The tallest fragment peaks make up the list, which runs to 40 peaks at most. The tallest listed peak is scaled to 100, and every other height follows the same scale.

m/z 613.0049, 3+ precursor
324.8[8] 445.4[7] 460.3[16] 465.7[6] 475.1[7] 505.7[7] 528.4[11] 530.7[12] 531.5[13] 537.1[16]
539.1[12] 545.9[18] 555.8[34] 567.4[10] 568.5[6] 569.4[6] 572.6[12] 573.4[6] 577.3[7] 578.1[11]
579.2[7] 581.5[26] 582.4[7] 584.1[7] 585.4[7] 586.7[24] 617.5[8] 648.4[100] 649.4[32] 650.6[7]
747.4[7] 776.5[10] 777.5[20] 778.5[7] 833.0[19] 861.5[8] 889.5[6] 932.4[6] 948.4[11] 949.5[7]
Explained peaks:
y6 2+	324.8
b7 2+	445.4
y9 2+	475.1
y10 2+	531.5
b9 2+	545.9
y6	648.4
y6 13C	649.4
y7	747.4
b6	776.5
y14-H2O 2+	777.5
y8	861.5
b7	889.5
y9	948.4
y9 13C	949.5
Hits:
1. KHFYTVISNVPVASFK	90%
Monoisotopic mass: 1835.9934 Da
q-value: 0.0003
Protein: 60S ribosomal subunit protein L31 (TCDM_14322, V5C333)
Protein positions: 164-179
Protein's organism: Trypanosoma cruzi
Stretches of unproven order: K1-V6, P11-K16

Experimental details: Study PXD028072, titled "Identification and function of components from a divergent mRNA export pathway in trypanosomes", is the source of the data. The sample originates from Trypanosoma cruzi Dm28c. Conditions of this sample: strain: Dm28c; genotype: wild type. The protease here was trypsin. The data come from LTQ Orbitrap XL ETD. The fragment scans are low resolution (about ±0.5 m/z).